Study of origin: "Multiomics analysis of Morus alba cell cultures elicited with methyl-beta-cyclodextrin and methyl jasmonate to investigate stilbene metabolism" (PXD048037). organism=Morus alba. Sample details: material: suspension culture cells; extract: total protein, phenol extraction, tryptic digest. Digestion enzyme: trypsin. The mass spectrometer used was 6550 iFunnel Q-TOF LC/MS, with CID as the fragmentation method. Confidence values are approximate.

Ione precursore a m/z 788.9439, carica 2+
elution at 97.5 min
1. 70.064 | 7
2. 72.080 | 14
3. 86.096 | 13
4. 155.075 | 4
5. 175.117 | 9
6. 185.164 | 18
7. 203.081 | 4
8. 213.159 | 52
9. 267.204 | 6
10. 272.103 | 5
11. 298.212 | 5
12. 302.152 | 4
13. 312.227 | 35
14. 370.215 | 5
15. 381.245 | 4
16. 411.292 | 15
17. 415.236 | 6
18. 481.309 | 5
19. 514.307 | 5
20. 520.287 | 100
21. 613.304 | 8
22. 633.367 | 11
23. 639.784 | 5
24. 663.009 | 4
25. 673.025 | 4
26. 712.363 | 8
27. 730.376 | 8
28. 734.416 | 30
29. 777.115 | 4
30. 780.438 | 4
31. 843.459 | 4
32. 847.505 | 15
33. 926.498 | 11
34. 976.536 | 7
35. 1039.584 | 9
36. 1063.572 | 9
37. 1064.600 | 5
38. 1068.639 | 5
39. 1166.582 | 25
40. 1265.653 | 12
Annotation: 175.117 y1+ +R | 520.287 y4+ +PTF | 633.367 y5+ +I | 734.416 y6+ +T | 847.505 y7+ +L | 976.536 y8+ +E | 1063.572 y9+ +S | 1166.582 y10+ +C | 1265.653 y11+ +V | 213.159 b2+ +VL | 312.227 b3+ +V | 411.292 b4+ +V | 514.307 b5+ +C | 730.376 b7+ +SE | 843.459 b8+ +L | 712.363 b7-H2O+ | 926.498 b9-H2O+ | 1039.584 b10-H2O+ | 185.164 a2+ | 302.152 internal-VVC | 415.236 internal-LVVC | 70.064 immonium P | 72.080 immonium V | 86.096 immonium L/I
Call: VLVVCSELTIPTFR (99%)
PTMs: none
Elemental formula: C72H121N17O20S
Error: +2.4 ppm
Cleavages seen: 10 of 13
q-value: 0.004
Order not fixed by the main ion series: V1-L2, P11-F13